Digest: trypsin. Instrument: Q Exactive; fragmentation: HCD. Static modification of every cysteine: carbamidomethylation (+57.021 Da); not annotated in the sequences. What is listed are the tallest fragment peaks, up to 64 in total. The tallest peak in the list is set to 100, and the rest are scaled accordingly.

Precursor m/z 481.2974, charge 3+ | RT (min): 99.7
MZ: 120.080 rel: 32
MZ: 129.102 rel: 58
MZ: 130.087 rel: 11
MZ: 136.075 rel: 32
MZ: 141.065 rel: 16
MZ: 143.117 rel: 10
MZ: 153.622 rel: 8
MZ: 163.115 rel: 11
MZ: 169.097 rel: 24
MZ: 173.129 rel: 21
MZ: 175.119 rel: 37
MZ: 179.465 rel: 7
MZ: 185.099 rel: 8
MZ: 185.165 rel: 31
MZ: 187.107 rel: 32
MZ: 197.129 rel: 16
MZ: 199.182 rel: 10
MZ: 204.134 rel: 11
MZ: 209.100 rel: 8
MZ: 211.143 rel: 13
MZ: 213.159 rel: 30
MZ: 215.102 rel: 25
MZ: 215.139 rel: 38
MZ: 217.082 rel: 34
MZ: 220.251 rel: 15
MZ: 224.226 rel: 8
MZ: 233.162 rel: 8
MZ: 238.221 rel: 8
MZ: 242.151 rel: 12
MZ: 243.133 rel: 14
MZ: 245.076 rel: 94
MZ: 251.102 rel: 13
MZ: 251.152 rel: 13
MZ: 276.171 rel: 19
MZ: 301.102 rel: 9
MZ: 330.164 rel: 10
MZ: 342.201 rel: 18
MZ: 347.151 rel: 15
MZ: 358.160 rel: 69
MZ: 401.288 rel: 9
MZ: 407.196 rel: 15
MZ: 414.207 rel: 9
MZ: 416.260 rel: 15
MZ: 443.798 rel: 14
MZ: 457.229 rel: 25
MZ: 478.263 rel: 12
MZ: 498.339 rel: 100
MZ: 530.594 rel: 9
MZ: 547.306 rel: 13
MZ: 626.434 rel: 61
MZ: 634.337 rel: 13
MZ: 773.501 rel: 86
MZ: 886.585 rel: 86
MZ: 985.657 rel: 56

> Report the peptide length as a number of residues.
Number of residues: 12.

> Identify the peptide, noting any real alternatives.
1. VDEIVLFKPLLR, confident, 99%

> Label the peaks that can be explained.
120.080 imm. F | 175.119 y1 | 185.165 internal-IV-CO | 187.107 a2 | 211.143 internal-PL | 213.159 internal-IV | 215.102 b2 | 215.139 internal-EI-CO | 217.082 internal-DE-CO | 243.133 internal-EI | 245.076 internal-DE | 276.171 internal-FK | 342.201 internal-EIV | 358.160 internal-DEI | 401.288 y3 | 443.798 y7++ | 457.229 b4 | 498.339 y4 | 626.434 y5 | 773.501 y6 | 886.585 y7 | 985.657 y8

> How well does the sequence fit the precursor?
The computed m/z is 481.2974; the error is therefore 0.0 ppm.

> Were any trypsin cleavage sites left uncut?
Missed sites: 0.

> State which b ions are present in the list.
b2 and b4.